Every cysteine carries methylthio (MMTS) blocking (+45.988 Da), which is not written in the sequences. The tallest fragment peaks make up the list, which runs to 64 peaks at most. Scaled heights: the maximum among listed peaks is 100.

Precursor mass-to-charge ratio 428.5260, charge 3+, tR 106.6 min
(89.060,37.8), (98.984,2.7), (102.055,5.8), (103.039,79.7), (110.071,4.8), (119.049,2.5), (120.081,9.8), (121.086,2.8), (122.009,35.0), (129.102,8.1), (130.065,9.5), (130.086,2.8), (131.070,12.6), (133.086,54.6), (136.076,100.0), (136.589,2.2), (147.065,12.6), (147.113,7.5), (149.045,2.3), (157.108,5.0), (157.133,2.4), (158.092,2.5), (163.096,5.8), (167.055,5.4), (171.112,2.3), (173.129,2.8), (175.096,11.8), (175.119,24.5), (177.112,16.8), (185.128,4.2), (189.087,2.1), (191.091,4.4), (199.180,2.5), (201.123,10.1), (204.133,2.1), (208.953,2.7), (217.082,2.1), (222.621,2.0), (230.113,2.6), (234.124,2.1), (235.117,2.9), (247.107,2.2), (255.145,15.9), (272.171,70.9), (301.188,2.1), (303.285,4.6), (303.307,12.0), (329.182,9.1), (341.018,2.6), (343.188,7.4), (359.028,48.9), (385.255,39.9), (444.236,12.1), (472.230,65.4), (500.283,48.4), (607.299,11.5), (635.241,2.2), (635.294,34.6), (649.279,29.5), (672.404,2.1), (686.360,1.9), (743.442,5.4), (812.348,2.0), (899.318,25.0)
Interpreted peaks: 175.12 = y1 +R, 272.17 = y2 +P, 136.59 = y2^2, 385.26 = y3 +I, 500.28 = y4 +D, 649.28 = y5 +C, 812.35 = y6 +Y, 343.19 = b2 +RW, 472.23 = b3 +E, 635.29 = b4 +Y, 899.32 = b6 +CD, 157.11 = y1-18, 158.09 = y1-17, 255.15 = y2-17, 444.24 = a3, 607.30 = a4, 102.06 = immonium E, 136.08 = immonium Y
Top candidate: RWEYCDIPR
Confidence in the match: 99%
PTMs: only the fixed ones; Elemental formula: C56H82N16O15S2; Error: -2.0 ppm; Bond coverage: 7 of 8; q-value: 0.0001; Taxon: Mus musculus; Measured neutral mass: 1282.556 Da; Stretches of unproven order: R1-W2

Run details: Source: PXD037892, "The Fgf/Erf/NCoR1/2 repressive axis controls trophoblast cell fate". Sample species: Mus musculus. The study asks how Fgf/Erk signalling inhibition in mouse trophoblast stem cells turns the repressor Erf into a partner of the NCoR1/2 co-repressor complex to drive differentiation. Flag-tagged Erf or Tbl1x was pulled down from nuclear extracts of PD0325901-treated cells and interactors were identified by mass spectrometry. These two runs are Tbl1x-3xFlag pull-downs after PD treatment. Recorded for this sample: strain: TSGFP trophoblast stem cell line; material: trophoblast stem cells; genotype: Tbl1x-3xFlag overexpression; treatment: PD0325901; dose: 3 µM; extract: anti-FLAG co-immunoprecipitation of nuclear extract, on-bead digest; method: Q Exactive HF. Proteins were cut into peptides with trypsin. Precursor fragmentation: HCD.